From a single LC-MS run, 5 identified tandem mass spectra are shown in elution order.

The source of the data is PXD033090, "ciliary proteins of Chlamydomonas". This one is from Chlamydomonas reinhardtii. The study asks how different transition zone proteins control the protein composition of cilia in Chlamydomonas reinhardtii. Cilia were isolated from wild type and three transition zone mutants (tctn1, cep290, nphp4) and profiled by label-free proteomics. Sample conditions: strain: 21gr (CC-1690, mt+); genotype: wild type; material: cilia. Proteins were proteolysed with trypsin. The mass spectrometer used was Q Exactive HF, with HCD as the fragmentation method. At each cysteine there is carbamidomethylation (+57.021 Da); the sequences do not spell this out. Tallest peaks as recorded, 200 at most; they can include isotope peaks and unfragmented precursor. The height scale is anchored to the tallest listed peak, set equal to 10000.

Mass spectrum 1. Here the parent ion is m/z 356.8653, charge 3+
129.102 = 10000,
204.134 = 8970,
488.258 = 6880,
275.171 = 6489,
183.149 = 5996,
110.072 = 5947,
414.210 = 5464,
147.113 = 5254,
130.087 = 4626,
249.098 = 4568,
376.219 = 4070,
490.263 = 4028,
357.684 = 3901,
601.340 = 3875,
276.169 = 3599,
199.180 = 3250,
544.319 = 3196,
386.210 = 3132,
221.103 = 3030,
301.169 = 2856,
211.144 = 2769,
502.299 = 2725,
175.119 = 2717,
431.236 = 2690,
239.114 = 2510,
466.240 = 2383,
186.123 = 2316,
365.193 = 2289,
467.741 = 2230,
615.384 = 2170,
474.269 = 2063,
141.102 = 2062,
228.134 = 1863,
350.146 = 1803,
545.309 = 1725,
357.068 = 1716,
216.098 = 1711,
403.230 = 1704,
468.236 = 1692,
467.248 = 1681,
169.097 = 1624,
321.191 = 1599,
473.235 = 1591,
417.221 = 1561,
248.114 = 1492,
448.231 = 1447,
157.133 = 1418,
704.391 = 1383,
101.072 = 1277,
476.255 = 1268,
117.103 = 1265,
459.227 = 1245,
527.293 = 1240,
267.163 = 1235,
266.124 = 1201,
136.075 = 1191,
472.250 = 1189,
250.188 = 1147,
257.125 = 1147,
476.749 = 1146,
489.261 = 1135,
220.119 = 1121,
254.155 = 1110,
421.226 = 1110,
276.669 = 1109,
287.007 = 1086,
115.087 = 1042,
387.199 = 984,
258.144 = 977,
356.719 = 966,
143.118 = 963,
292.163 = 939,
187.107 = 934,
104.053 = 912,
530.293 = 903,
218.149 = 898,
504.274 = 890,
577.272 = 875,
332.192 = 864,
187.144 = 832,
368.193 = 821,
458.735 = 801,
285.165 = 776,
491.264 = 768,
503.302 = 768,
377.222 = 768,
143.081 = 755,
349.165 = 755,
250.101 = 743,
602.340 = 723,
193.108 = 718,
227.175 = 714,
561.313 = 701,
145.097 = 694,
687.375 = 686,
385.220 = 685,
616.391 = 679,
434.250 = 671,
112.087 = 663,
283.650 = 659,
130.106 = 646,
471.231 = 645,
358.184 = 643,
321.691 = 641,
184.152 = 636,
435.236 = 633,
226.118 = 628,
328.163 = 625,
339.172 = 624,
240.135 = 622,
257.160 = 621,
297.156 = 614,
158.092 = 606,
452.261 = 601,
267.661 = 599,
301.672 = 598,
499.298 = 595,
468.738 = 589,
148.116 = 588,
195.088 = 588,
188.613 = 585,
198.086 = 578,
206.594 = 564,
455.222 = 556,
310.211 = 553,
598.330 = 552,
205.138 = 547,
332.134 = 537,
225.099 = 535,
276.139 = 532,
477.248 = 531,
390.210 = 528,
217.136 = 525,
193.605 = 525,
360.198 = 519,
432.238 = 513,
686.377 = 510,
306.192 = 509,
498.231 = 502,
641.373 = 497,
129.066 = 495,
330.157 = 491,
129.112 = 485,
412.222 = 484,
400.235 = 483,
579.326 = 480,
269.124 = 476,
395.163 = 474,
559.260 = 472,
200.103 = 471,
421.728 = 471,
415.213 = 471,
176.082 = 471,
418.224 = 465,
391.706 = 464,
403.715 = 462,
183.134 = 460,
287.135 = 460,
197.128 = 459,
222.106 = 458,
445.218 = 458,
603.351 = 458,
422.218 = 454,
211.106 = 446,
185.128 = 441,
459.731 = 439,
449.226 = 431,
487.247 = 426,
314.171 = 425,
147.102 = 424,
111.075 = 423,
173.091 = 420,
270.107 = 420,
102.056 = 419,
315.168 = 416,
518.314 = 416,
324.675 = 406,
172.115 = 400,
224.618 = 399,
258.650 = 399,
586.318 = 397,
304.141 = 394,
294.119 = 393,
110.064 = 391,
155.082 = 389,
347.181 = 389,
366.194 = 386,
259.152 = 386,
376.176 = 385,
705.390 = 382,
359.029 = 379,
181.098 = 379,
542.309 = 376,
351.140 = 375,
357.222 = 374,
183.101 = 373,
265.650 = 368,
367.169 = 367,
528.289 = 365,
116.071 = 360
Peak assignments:
ion	m/z
y1 +K	147.113
y2 +G	204.134
y3 +A	275.171
y4 +T	376.219
y4++	188.613
y5 +N	490.263
y7 +TI	704.391
y8++ +H	421.226
b2 +VQ	228.134
b3 +H	365.193
b3++	183.101
b4 +T	466.240
b5 +I	579.326
y1-H2O	129.102
y1-NH3	130.087
y2-H2O	186.123
y2-NH3	187.107
y3-H2O	257.160
y3-NH3	258.144
y5-H2O	472.250
y5-NH3	473.235
y6-NH3	586.318
y7-H2O	686.377
y8-H2O++	412.222
y9-H2O++	476.255
y9-NH3++	476.749
b2-NH3	211.106
b4-H2O	448.231
b4-H2O++	224.618
b5-H2O	561.313
internal-NTA-H2O	269.124
internal-NTA	287.135
imm. Q	101.072
imm. H	110.072
imm. H isotope	111.075
y1-H2O isotope	130.106
y1 isotope	148.116
y2 isotope	205.138
b3 isotope	366.194
y4 isotope	377.222
y8++ isotope	421.728
y9-NH3++ isotope	477.248
y5 isotope	491.264
y7 isotope	705.390
Sequences that fit:
#1 VQHTINTAGK - secure
Modified residues: none

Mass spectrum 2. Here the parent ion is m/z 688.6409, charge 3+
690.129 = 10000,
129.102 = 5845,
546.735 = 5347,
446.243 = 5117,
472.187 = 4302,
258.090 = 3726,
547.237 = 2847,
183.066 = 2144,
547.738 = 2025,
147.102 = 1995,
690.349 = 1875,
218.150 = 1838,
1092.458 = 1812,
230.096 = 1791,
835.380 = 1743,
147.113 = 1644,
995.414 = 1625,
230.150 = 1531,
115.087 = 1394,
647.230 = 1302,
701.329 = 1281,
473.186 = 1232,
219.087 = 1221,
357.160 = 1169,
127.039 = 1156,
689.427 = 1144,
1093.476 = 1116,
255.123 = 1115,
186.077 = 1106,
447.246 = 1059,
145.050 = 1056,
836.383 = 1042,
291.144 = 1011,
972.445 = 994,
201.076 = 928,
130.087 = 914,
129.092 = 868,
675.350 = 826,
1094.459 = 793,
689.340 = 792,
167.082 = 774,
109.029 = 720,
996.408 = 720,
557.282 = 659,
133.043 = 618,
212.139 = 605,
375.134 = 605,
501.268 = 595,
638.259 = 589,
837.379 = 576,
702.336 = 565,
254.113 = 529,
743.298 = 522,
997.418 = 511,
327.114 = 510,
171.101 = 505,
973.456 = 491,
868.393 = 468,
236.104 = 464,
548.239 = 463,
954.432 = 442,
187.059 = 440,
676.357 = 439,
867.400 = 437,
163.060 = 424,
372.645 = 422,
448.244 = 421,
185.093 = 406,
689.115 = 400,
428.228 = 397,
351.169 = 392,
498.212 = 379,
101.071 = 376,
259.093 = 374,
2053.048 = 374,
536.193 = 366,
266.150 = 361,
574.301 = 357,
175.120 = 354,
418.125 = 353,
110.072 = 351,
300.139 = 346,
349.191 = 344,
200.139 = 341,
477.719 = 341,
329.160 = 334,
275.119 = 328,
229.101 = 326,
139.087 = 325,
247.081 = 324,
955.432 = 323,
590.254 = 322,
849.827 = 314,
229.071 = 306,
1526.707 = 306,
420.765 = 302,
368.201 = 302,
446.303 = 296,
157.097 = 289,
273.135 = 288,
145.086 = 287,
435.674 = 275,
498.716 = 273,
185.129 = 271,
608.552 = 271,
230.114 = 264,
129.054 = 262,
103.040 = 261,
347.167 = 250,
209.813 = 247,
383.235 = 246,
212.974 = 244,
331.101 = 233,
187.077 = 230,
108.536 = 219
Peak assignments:
ion	m/z
y1 +K	147.113
y2 +A	218.150
y3 +M	349.191
y4 +P	446.243
y5 +Q	574.301
y6 +T	675.350
y7 +C	835.380
y8 +C	995.414
y8++	498.212
y9 +P	1092.458
y9++	546.735
y10++ +S	590.254
b2 +TK	230.150
b6	701.329
b6++	351.169
b9 +PSS	972.445
y1-H2O	129.102
y1-NH3	130.087
y2-H2O	200.139
b2-H2O	212.139
b8-H2O	867.400
b8-NH3	868.393
b9-H2O	954.432
b9-H2O++	477.719
internal-PMA	300.139
internal-PCV	357.160
internal-CVD	375.134
internal-PCC	418.125
internal-PCVD	472.187
internal-PCCTQ	647.230
imm. Q	101.071
imm. C(cam)	133.043
y4 isotope	447.246
internal-PCVD isotope	473.186
y8++ isotope	498.716
y9++ isotope	547.237
y9++ 2nd isotope	547.738
y9++ 3rd isotope	548.239
y6 isotope	676.357
b6 isotope	702.336
y7 isotope	836.383
y7 2nd isotope	837.379
b9-H2O isotope	955.432
b9 isotope	973.456
Sequences that fit:
#1 TKPCVDPSSPCCTQPMAK - secure
Modified residues: only the fixed ones
Protein: Pherophorin domain-containing protein (CHLRE_17g710300v5, A0A2K3CPL3)
Position in protein: 644-661

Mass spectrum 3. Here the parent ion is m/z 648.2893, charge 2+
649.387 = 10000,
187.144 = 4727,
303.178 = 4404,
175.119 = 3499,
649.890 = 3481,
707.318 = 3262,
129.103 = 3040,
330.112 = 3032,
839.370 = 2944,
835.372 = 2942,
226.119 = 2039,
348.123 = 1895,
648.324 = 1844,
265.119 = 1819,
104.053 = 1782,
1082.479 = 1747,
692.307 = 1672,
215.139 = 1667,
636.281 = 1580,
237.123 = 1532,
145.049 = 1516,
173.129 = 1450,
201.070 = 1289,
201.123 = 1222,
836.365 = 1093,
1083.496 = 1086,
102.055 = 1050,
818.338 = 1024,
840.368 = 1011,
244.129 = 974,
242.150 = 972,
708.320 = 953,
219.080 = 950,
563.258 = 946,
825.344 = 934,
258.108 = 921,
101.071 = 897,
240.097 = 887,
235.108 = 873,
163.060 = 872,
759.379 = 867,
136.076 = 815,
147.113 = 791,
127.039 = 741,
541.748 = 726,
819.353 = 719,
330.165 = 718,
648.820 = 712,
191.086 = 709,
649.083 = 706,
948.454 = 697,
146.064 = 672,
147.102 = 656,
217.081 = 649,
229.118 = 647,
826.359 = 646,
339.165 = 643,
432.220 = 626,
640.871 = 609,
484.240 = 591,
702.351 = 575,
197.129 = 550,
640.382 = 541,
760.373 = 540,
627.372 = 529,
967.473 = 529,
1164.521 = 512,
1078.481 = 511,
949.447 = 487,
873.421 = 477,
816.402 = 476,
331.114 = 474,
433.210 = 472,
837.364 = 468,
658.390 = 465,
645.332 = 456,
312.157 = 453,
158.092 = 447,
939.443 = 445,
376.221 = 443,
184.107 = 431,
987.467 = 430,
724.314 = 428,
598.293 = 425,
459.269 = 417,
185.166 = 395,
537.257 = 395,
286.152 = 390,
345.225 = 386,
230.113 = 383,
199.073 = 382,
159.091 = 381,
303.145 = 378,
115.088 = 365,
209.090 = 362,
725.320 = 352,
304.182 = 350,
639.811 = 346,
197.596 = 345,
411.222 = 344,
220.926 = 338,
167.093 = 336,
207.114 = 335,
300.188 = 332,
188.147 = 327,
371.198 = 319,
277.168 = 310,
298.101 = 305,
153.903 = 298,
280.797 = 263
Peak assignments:
ion	m/z
y1 +R	175.119
y2 +Q	303.178
y5 +SMD	636.281
y6 +A	707.318
y7 +Q	835.372
y8 +I	948.454
y10 +SE	1164.521
b2 +MS	219.080
b3 +E	348.123
y1-NH3	158.092
y2-NH3	286.152
y7-NH3	818.338
b2-H2O	201.070
b3-H2O	330.112
a2	191.086
imm. Q	101.071
imm. E	102.055
imm. M	104.053
y2 isotope	304.182
b3-H2O isotope	331.114
y6 isotope	708.320
Sequences that fit:
#1 MSEIQASMDQR - secure
Modified residues: none
Protein: Intraflagellar transport protein 74 (IFT74, Q6RCE1)
Position in protein: 250-260
Likely co-fragmented peptide: TLDKFEMQER, 2+, precursor 648.82. Ions: b2 215.139, b3 330.165, y3 432.220, y4 563.258, y5 692.307, y6 839.370, y7 967.473

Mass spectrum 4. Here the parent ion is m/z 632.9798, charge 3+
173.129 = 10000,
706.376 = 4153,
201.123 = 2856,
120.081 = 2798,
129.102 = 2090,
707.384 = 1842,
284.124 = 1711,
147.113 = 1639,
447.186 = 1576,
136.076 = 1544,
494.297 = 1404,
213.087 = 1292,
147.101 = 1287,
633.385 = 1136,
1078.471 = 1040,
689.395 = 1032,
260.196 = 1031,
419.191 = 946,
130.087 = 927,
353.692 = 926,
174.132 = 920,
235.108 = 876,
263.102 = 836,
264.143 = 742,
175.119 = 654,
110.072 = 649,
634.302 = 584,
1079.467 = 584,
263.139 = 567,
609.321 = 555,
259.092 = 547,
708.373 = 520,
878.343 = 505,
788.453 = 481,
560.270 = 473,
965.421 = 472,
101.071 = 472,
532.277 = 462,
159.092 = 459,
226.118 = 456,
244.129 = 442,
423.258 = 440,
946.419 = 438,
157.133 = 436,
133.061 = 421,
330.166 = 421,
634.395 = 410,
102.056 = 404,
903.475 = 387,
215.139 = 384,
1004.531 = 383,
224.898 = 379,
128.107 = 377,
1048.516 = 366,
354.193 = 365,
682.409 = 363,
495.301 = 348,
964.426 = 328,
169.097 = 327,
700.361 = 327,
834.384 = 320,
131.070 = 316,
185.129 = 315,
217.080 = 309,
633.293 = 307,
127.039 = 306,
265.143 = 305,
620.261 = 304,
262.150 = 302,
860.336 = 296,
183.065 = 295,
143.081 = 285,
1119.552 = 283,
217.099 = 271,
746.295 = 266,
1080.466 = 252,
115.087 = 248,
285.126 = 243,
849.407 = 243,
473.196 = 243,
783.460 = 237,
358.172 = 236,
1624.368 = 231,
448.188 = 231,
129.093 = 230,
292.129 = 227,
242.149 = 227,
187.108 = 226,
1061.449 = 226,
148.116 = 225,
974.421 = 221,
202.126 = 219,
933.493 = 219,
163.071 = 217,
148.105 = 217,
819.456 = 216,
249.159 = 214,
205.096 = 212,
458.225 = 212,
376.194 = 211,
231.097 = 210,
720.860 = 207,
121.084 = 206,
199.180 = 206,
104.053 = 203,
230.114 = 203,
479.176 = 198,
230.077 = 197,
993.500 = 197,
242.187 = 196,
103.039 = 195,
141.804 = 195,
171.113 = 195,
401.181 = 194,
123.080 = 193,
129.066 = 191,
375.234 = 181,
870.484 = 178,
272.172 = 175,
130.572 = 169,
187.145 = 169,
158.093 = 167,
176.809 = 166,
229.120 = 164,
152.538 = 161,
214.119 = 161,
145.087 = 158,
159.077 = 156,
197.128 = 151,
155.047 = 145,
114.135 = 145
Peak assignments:
ion	m/z
y1 +K	147.113
y2 +I	260.196
y3 +Y	423.258
y4 +A	494.297
y5 +D	609.321
y6 +P	706.376
y6++	353.692
y7 +I	819.456
y8 +N	933.493
y9 +D	1048.516
b2 +SL	201.123
b3 +E	330.166
b7	849.407
b8 +D	964.426
b9 +N	1078.471
y1-H2O	129.102
y1-NH3	130.087
y2-H2O	242.187
b8-H2O	946.419
b9-NH3	1061.449
a2	173.129
internal-PD	213.087
internal-DN	230.077
internal-EE-CO	231.097
internal-AY	235.108
internal-DK	244.129
internal-EE	259.092
internal-FD	263.102
internal-PDA	284.124
internal-KDN	358.172
internal-PDAY	447.186
internal-DKDN	473.196
internal-PDAYI	560.270
imm. E	102.056
imm. F	120.081
imm. Y	136.076
imm. F isotope	121.084
y1 isotope	148.116
a2 isotope	174.132
b2 isotope	202.126
internal-PDA isotope	285.126
y6++ isotope	354.193
internal-PDAY isotope	448.188
y4 isotope	495.301
y6 isotope	707.384
b9 isotope	1079.467
b9 2nd isotope	1080.466
Sequences that fit:
#1 SLEEFDKDNIPDAYIK - secure
Modified residues: none
Protein: AAA+ ATPase domain-containing protein (CHLRE_14g627576v5, A0A2K3CYE9)
Position in protein: 2890-2905

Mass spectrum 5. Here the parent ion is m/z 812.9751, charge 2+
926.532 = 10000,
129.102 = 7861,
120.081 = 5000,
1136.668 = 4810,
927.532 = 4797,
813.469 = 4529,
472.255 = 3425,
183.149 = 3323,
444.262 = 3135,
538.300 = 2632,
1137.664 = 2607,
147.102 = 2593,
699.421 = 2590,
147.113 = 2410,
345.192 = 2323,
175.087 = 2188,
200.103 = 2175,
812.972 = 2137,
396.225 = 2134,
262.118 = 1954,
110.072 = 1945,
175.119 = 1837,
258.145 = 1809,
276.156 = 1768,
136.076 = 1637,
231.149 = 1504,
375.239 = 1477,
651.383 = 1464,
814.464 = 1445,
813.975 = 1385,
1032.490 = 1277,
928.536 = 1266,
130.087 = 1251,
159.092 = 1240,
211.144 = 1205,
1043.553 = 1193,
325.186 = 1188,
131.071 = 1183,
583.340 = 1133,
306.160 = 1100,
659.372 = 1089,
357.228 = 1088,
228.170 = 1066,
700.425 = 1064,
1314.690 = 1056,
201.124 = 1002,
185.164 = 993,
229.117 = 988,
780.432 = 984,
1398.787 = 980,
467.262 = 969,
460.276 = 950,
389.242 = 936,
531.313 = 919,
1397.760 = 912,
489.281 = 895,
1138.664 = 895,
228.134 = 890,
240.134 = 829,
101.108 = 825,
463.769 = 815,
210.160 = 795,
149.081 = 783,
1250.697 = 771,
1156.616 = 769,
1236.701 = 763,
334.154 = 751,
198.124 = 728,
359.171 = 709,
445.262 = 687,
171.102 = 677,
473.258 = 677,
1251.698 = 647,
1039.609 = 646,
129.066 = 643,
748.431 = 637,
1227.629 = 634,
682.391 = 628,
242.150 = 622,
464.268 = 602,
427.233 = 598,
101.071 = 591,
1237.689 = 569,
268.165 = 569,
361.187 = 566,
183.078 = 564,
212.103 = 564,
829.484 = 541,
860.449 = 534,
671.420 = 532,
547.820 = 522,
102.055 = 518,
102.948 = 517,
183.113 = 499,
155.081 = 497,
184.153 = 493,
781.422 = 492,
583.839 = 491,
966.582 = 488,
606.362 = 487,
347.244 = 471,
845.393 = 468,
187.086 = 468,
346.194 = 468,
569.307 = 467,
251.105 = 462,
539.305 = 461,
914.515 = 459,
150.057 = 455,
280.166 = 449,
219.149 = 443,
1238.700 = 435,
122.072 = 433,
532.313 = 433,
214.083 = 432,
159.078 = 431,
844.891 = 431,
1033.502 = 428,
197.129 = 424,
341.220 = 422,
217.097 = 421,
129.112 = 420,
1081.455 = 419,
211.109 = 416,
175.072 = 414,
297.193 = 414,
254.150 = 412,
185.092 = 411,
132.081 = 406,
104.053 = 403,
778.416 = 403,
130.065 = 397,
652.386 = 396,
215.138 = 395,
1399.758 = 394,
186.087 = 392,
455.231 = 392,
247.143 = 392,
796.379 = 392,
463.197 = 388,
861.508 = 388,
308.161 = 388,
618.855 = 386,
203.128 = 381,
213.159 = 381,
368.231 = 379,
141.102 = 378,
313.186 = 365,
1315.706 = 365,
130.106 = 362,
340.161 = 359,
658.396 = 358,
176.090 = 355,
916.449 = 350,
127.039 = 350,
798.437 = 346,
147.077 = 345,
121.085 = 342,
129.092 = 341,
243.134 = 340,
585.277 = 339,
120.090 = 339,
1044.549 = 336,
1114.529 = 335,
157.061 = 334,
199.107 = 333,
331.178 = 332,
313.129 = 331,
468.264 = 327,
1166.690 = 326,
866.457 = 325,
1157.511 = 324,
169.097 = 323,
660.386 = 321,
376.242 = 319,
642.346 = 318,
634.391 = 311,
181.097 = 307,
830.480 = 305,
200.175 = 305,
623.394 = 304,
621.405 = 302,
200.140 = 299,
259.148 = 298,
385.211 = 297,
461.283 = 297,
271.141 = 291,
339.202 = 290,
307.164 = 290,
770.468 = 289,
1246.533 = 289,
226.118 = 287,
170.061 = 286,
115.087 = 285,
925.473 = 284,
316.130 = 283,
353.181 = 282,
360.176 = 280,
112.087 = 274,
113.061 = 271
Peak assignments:
ion	m/z
y1 +K	147.113
y2 +E	276.156
y3 +I	389.242
y4 +A	460.276
y5 +A	531.313
y6 +Q	659.372
y8 +GL	829.484
y9 +P	926.532
y9++	463.769
y10 +I	1039.609
y11 +P	1136.668
y12 +N	1250.697
b2 +KV	228.170
b3 +F	375.239
b4 +N	489.281
b6 +PI	699.421
b9 +PGL	966.582
b10++ +Q	547.820
b11++ +A	583.340
b12 +A	1236.701
b12++	618.855
y1-H2O	129.102
y1-NH3	130.087
y2-H2O	258.145
y6-NH3	642.346
b2-H2O	210.160
b2-NH3	211.144
b3-H2O	357.228
b4-NH3	472.255
b5-NH3	569.307
b6-NH3	682.391
a1	101.108
a2	200.175
a3	347.244
a6	671.420
precursor++	812.972
internal-PG	155.081
internal-QA	200.103
internal-NP	212.103
internal-IE-CO	215.138
internal-VF-CO	219.149
internal-LQ	242.150
internal-IE	243.134
internal-VF	247.143
internal-FN	262.118
internal-IPG	268.165
internal-QAA	271.141
internal-LQA	313.186
internal-NPI	325.186
internal-FNP	359.171
internal-VFN	361.187
internal-AAIE	385.211
internal-PGLQ	396.225
internal-PGLQA	467.262
internal-PGLQAA	538.300
internal-PIPGLQ	606.362
imm. Q	101.071
imm. E	102.055
imm. F	120.081
imm. F isotope	121.085
y2-H2O isotope	259.148
internal-FNP isotope	360.176
b3 isotope	376.242
y4 isotope	461.283
y9++ isotope	464.268
internal-PGLQA isotope	468.264
b4-NH3 isotope	473.258
y5 isotope	532.313
internal-PGLQAA isotope	539.305
b11++ isotope	583.839
b6 isotope	700.425
y8 isotope	830.480
y9 isotope	927.532
y9 2nd isotope	928.536
y11 isotope	1137.664
y11 2nd isotope	1138.664
y12 isotope	1251.698
Sequences that fit:
#1 KVFNPIPGLQAAIEK - secure
Modified residues: none
Protein: Flagellar radial spoke protein 2 (RSP2, Q6UBQ3)
Position in protein: 425-439